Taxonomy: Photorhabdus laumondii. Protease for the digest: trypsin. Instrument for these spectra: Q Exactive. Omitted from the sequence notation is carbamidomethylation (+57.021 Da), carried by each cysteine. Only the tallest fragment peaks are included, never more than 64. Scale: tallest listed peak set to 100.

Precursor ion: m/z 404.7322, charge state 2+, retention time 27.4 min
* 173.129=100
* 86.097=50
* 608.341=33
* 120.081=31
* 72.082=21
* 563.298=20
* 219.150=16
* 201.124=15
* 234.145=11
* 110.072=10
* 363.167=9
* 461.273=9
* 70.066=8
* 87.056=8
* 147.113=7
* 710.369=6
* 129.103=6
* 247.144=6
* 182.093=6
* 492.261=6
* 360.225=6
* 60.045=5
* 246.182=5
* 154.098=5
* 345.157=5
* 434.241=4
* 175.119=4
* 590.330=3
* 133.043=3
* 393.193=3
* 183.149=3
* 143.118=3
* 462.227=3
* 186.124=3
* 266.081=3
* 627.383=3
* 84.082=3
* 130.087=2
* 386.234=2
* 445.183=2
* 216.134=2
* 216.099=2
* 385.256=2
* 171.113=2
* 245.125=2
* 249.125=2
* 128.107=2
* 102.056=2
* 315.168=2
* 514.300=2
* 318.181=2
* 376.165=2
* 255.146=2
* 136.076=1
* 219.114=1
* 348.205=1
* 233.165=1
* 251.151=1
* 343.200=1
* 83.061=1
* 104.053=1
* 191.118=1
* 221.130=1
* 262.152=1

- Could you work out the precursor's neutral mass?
  Subtract 1.00728 from the m/z and multiply the result by 2: 807.450 Da.

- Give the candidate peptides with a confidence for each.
  SLFTNVK [secure, 99%]

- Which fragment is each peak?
  y1: 147.11
y2: 246.18
y3: 360.23
y4: 461.27
y5: 608.34
b2: 201.12
y1-H2O: 129.10
y1-NH3: 130.09
y3-NH3: 343.20
y5-H2O: 590.33
a1: 60.05
a2: 173.13
TN internal: 216.10
FT-CO internal: 221.13
FT internal: 249.13
TNV internal: 315.17
FTN-H2O internal: 345.16
FTN internal: 363.17
immonium V: 72.08
immonium K-NH3: 84.08
immonium L/I: 86.10
immonium N: 87.06
immonium F: 120.08
Probable co-eluting peptide: VFAVMSR, 2+, precursor 405.22. Ions: y1 175.12, b2 247.14, y2 262.15, b3 318.18, y3 393.19, y4 492.26, y5 563.30, y6 710.37